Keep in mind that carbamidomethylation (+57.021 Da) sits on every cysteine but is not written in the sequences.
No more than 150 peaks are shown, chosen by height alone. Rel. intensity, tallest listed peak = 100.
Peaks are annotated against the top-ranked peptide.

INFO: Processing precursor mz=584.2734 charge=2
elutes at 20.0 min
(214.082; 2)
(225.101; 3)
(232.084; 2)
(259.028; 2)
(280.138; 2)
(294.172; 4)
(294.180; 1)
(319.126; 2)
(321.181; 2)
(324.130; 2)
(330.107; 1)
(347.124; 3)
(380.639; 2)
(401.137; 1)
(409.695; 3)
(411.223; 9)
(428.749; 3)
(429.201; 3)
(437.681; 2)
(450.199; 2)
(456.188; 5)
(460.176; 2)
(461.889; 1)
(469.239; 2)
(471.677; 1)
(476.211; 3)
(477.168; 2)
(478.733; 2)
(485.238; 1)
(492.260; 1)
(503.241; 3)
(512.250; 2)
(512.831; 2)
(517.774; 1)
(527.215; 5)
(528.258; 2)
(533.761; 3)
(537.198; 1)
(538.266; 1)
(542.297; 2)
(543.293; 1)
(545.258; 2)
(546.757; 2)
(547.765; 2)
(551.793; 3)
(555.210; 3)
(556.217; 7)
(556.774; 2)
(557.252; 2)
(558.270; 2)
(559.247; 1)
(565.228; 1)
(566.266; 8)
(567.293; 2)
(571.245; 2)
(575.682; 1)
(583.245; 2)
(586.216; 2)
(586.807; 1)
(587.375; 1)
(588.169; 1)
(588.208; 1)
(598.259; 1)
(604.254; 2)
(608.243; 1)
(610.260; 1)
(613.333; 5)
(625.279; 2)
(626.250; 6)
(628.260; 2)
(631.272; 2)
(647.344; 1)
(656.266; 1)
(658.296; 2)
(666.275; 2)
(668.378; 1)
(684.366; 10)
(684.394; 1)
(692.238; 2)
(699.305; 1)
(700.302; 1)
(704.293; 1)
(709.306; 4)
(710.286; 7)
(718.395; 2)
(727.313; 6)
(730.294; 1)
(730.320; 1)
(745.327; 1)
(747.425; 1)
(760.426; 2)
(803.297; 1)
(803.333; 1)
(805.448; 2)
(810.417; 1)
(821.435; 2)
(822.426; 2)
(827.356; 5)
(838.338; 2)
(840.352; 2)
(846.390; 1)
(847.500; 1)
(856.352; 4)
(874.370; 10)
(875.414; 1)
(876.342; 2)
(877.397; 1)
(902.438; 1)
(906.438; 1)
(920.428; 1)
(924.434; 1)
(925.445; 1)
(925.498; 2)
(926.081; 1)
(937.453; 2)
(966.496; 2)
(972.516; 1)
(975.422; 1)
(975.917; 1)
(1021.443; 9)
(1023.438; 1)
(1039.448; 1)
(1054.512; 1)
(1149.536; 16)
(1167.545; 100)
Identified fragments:
294.180,y2
542.297,y4
613.333,y5
684.366,y6
821.435,y7
411.223,y7(2+)
512.250,y9(2+)
347.124,b4
555.210,b6
626.250,b7
727.313,b8
874.370,b9
437.681,b9(2+)
1021.443,b10
503.241,y9-18(2+)
546.757,y10-18(2+)
214.082,b3-18
537.198,b6-18
608.243,b7-18
856.352,b9-18
319.126,a4
598.259,a7
699.305,a8
1167.545,prec
280.138,internal-HAA
324.130,internal-DHA
First choice: GSSDHAATFFK - 99%
Modifications: none
Chemical formula: C52H74N14O17
Theoretical neutral mass: 1166.5356 Da
Error: -2.9 ppm
Explained intensity: 50%
Bond coverage: 8 of 10
Measured neutral mass: 1166.532 Da
Order not shown by the fragments: G1-S2, S3-D4

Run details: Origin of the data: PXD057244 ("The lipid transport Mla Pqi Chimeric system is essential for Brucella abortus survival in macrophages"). Sample from Brucella abortus. Sample conditions: material: cell lysate; extract: Strep-tag affinity pull-down of MpcA (MagStrep XT beads). Proteins were cut into peptides with trypsin. Instrument: timsTOF Pro.